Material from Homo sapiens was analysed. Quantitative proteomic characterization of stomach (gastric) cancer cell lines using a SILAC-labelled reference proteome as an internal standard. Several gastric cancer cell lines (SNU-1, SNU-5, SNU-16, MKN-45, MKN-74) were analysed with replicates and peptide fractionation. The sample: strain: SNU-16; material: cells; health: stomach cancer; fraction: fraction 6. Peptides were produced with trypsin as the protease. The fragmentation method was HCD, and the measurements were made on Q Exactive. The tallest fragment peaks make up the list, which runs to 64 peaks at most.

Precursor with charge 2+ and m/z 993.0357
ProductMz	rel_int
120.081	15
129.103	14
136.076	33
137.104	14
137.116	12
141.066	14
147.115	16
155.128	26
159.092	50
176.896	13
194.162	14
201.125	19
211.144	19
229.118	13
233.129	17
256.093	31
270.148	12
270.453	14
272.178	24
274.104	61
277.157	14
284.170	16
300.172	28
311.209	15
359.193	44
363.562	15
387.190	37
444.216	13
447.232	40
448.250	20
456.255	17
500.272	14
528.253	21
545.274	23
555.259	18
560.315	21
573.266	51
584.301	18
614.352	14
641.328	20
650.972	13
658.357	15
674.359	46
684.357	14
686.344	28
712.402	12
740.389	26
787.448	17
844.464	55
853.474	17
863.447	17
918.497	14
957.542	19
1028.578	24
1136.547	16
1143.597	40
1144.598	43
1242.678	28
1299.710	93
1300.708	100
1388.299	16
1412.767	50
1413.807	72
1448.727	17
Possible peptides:
#1 GTDLWLGVDALGLNIYEK(+8) | 90%
Molecular formula: C85[13C]6H141N19[15N]2O28 | Mass error: +8.6 ppm | Cleavages seen: 15 of 17 | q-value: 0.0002 | From protein: Ezrin (EZR, P15311) | Location: 213-230 | Residues whose order the peaks leave open: G1-D3
Peak annotations: 136.076 Imm-Y, 137.116 y_1-H2O, 141.066 b_2-H2O, 155.128 y_1, 159.092 Imm-W, 201.125 internal-DL-CO, 229.118 internal-DL, 256.093 b_3-H2O, 272.178 internal-LW-CO, 274.104 b_3, 277.157 internal-IY, 284.170 y_2, 300.172 internal-LW, 359.193 a_4, 387.190 b_4, 447.232 y_3, 545.274 a_5, 555.259 b_5-H2O, 560.315 y_4, 573.266 b_5, 658.357 a_6, 674.359 y_5, 686.344 b_6, 787.448 y_6, 844.464 y_7, 957.542 y_8, 1028.578 y_9, 1143.597 y_10, 1144.598 y_10 M+1, 1242.678 y_11, 1299.710 y_12, 1300.708 y_12 M+1, 1412.767 y_13